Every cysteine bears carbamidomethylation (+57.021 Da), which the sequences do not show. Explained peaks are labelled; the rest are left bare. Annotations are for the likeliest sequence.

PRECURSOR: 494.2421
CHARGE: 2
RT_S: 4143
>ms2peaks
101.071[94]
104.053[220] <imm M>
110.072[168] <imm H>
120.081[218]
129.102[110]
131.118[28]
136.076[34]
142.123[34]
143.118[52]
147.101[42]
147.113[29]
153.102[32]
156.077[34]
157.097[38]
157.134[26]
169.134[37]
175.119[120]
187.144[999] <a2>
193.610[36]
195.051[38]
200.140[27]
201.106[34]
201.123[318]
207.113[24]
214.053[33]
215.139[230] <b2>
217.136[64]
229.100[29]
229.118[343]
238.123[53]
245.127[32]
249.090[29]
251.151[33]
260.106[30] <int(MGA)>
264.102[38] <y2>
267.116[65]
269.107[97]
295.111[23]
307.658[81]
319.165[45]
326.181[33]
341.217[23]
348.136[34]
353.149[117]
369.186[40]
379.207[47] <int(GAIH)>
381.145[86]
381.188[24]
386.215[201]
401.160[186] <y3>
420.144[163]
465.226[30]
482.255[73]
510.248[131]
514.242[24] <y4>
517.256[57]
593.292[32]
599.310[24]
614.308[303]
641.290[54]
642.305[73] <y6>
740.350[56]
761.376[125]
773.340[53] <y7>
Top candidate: TLMGAIHMN (65%)
Precursor neutral mass: 986.470 Da

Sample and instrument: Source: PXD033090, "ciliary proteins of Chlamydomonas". Origin (species): Chlamydomonas reinhardtii. Proteolysis: trypsin. The instrument was Q Exactive HF, and the fragmentation method was HCD.